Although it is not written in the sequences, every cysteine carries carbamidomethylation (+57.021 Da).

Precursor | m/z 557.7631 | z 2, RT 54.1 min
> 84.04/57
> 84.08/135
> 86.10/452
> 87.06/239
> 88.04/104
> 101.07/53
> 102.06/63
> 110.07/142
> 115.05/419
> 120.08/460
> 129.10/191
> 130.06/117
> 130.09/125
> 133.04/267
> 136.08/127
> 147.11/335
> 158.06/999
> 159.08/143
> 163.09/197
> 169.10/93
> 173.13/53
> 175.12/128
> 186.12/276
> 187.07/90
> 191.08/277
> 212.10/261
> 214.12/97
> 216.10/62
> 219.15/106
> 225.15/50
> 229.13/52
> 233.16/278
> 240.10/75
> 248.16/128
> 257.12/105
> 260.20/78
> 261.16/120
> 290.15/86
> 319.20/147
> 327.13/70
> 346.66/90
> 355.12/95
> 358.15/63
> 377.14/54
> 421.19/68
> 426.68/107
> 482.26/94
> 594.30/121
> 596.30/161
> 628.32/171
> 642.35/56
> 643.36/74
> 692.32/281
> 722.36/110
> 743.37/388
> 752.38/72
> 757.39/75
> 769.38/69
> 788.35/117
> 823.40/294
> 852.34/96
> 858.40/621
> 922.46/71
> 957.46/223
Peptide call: [Carbamyl]-NVDFNYATK [confident]
Mods: carbamylation on the N-terminus; Chemical formula: C49H71N13O17; Intensity explained: 47%; Protein: Ataxin-2-like protein (ATXN2L, Q8WWM7); Residues: 197-205; Species: Homo sapiens
Marked peaks: 147.11 -> y(1)+, 248.16 -> y(2)+, 319.20 -> y(3)+, 482.26 -> y(4)+, 596.30 -> y(5)+, 743.37 -> y(6)+, 858.40 -> y(7)+, 957.46 -> y(8)+, 158.06 -> b(1)+, 257.12 -> b(2)+, 129.10 -> y(1)-H2O+, 130.09 -> y(1)-NH3+, 421.19 -> y(7)-NH3++, 240.10 -> b(2)-NH3+, 355.12 -> b(3)-NH3+, 130.06 -> a(1)+, 229.13 -> a(2)+, 377.14 -> int(DFN), 84.08 -> K-NH3 immonium, 87.06 -> N immonium, 88.04 -> D immonium, 120.08 -> F immonium, 136.08 -> Y immonium

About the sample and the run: Organism(s): Homo sapiens. Experimental condition: strain: U2OS; treatment: hydroxyurea; time: 2 h; extract: His10-SUMO-2 conjugate purification (denaturing). Enzyme used for proteolysis: trypsin. The fragmentation method was HCD.